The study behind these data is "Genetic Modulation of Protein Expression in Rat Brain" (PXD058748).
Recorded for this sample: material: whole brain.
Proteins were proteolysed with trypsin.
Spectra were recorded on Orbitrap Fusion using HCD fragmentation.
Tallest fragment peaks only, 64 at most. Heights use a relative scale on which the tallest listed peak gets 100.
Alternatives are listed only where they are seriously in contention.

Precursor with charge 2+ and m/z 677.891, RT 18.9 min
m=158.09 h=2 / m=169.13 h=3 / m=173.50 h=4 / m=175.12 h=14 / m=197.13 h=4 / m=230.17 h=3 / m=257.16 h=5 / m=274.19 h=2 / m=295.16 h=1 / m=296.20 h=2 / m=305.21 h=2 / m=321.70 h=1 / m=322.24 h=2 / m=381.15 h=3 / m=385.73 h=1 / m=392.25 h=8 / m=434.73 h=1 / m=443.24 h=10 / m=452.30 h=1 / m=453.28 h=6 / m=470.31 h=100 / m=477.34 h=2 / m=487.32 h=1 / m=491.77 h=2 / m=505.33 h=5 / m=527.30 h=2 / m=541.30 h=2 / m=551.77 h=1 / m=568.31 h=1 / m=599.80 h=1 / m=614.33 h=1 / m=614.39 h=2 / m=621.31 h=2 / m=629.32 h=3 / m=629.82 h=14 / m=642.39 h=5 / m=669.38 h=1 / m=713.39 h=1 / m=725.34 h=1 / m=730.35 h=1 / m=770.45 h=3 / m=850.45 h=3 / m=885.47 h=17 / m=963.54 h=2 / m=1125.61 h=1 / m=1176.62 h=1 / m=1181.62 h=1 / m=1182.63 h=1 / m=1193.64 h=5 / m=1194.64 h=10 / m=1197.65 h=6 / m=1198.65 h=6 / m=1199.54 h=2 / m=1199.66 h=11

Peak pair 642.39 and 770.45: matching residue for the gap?
The separation is 128.06, consistent with glutamine (Q) at residue mass 128.06.

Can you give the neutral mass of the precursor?
Take the m/z, subtract 1.00728, multiply what remains by 2, and you get 1353.767 Da.

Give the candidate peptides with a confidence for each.
[+304.2071]-SLHQDPVVR (confidence 0.99)

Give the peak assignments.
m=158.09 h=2 y1-NH3 / m=169.13 h=3 int(PV-CO) / m=173.50 h=4 ? / m=175.12 h=14 y1 / m=197.13 h=4 int(PV) / m=230.17 h=3 ? / m=257.16 h=5 y2-NH3 / m=274.19 h=2 y2 / m=295.16 h=1 ? / m=296.20 h=2 int(PVV) / m=305.21 h=2 intact tag / m=321.70 h=1 ? / m=322.24 h=2 ? / m=381.15 h=3 int(HQD) / m=385.73 h=1 b4(2+) / m=392.25 h=8 b1 / m=434.73 h=1 b5-NH3(2+) / m=443.24 h=10 b5(2+) / m=452.30 h=1 y4-H2O / m=453.28 h=6 y4-NH3 / m=470.31 h=100 y4 / m=477.34 h=2 a2 / m=487.32 h=1 b2-H2O / m=491.77 h=2 b6(2+) / m=505.33 h=5 b2 / m=527.30 h=2 ? / m=541.30 h=2 b7(2+) / m=551.77 h=1 ? / m=568.31 h=1 y5-NH3 / m=599.80 h=1 ? / m=614.33 h=1 ? / m=614.39 h=2 a3 / m=621.31 h=2 ? / m=629.32 h=3 ? / m=629.82 h=14 ? / m=642.39 h=5 b3 / m=669.38 h=1 parent-NH3(2+) / m=713.39 h=1 y6 / m=725.34 h=1 ? / m=730.35 h=1 ? / m=770.45 h=3 b4 / m=850.45 h=3 y7 / m=885.47 h=17 b5 / m=963.54 h=2 y8 / m=1125.61 h=1 ? / m=1176.62 h=1 ? / m=1181.62 h=1 ? / m=1182.63 h=1 ? / m=1193.64 h=5 ? / m=1194.64 h=10 ? / m=1197.65 h=6 ? / m=1198.65 h=6 ? / m=1199.54 h=2 ? / m=1199.66 h=11 ?

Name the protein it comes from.
Heat shock protein 105 kDa (Hsph1, Q66HA8), residues 774 to 782.

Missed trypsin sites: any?
No missed cleavages.

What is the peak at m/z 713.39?
m/z 713.39 is labelled y6, which refers to the last 6 residues (QDPVVR), charge 1+.